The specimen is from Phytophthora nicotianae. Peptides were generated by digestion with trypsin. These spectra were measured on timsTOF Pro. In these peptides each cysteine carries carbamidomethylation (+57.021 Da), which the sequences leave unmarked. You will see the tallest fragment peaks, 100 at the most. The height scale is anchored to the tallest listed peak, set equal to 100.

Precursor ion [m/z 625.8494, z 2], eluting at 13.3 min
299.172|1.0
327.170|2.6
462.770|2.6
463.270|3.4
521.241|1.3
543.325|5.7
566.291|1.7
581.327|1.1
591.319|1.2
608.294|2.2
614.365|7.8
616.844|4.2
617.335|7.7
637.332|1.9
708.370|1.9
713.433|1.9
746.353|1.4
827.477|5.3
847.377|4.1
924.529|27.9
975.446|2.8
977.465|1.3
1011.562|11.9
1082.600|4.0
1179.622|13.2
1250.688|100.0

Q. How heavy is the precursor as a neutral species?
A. 1249.684 Da, i.e. (m/z − 1.00728) × 2.

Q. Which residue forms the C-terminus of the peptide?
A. That is arginine (R).

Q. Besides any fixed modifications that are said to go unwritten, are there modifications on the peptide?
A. Nope.

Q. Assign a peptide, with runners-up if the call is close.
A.
- APASPNVAPVATR | firm, 99%

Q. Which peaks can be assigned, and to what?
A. 1250.69: p+, 924.53: y9+, 1011.56: y10+, 614.37: y6+, 617.34: p-NH3++, 543.33: y5+, 827.48: y8+, 616.84: p-H2O++, 1082.60: y11+, 327.17: b4+, 462.77: y9++, 708.37: b8+, 637.33: b7+, 713.43: y7+, 521.24: b6-NH3+, 581.33: y12-H2O++, 299.17: y6-NH3++